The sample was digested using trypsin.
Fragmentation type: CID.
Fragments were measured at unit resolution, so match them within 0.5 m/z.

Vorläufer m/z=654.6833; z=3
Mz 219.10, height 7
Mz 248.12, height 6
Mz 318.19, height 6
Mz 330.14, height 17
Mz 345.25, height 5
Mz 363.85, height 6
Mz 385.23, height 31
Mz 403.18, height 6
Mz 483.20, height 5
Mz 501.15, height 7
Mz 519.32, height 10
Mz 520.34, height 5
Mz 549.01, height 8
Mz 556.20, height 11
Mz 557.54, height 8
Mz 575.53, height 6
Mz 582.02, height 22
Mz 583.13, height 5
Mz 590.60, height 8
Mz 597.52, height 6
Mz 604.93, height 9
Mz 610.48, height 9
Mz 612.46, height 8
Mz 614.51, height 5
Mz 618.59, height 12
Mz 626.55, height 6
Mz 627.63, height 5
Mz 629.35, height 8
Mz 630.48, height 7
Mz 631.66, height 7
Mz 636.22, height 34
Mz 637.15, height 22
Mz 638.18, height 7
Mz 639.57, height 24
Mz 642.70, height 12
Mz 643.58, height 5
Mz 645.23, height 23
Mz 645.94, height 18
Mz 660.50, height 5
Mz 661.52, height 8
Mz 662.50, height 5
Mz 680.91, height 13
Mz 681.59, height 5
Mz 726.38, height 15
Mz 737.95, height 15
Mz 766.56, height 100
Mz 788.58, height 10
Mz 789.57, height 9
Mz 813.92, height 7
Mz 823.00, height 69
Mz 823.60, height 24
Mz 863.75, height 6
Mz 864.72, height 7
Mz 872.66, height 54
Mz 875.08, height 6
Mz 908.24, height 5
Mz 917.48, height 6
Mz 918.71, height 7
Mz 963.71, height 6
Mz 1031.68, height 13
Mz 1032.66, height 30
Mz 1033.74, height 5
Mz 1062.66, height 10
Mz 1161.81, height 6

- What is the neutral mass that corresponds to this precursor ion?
  M = (m/z − 1.00728) × 3 = 1961.028 Da.

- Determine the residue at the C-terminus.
  Arginine (R)

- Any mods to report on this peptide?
  No, none to report.

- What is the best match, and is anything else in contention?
  FAVIGNPISHSLSPVMHR - 99%

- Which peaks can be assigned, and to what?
  m/z 219.10: b2
m/z 318.19: b3
m/z 363.85: y6²⁺
m/z 582.02: y16³⁺
m/z 639.57: y5
m/z 680.91: y12²⁺
m/z 726.38: y6
m/z 737.95: y13²⁺
m/z 766.56: y14²⁺
m/z 823.00: y15²⁺
m/z 872.66: y16²⁺

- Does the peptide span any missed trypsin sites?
  No missed cleavages.

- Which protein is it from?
  Shikimate dehydrogenase (NADP(+)) (aroE, A6QHD8), residues 3 to 20.

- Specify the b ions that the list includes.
  b2 and b3.

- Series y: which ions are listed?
  y5, y6, y12, y13, y14, y15 and y16.